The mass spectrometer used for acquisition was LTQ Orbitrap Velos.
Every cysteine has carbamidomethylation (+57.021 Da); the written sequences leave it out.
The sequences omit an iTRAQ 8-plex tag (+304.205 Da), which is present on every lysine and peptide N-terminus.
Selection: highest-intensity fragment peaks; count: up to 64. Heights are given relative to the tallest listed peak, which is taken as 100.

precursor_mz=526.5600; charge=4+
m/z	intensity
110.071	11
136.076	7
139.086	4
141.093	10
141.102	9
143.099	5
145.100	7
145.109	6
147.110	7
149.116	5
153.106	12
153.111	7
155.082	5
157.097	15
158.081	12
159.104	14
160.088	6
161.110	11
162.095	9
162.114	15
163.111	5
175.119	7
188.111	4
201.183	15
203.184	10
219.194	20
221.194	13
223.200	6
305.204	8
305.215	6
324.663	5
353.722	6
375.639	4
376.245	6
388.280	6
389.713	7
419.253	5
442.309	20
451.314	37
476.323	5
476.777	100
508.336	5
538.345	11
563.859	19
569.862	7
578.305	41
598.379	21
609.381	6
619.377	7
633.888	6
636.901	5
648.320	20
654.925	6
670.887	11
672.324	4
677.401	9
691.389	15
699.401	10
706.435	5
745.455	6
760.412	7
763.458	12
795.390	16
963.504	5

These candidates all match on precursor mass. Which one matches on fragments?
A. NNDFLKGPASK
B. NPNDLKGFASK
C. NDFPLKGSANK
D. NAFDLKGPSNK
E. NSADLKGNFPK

A

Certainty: confident, 99%
Annotated peaks: 305.215: cleaved tag, 353.722: y4++, 419.253: b1, 451.314: y1, 538.345: y2, 598.379: y6++, 609.381: y3, 648.320: b3, 654.925: y7++, 670.887: b6++, 699.401: b7++, 706.435: y4, 745.455: y5-H2O, 763.458: y5, 795.390: b4